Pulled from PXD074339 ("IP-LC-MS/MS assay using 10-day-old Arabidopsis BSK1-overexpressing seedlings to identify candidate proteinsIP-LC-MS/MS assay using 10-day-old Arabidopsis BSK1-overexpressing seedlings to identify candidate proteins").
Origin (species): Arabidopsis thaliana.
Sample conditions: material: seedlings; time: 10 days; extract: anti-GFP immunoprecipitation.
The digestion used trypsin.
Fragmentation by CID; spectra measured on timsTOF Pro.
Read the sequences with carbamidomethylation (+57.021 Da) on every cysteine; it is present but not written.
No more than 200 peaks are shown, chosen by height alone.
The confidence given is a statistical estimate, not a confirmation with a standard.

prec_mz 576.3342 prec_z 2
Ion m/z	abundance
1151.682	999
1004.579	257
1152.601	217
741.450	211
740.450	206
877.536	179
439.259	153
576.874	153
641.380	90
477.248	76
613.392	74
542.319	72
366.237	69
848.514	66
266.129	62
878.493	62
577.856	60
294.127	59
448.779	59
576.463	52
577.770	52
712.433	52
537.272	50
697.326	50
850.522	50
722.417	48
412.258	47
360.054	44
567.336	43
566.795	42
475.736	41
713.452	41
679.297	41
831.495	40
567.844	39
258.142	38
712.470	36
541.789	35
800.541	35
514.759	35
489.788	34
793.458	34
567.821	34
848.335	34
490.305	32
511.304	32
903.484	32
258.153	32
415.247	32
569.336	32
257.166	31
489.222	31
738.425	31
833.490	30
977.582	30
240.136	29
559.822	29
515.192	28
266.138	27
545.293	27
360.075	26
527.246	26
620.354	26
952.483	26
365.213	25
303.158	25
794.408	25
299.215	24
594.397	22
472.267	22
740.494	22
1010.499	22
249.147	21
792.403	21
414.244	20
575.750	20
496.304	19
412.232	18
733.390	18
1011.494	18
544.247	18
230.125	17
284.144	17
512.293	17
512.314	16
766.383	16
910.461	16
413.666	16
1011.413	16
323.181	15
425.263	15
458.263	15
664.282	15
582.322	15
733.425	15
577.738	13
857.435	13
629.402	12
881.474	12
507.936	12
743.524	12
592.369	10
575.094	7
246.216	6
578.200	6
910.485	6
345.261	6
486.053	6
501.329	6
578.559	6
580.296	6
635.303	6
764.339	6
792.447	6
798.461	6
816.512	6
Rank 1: none found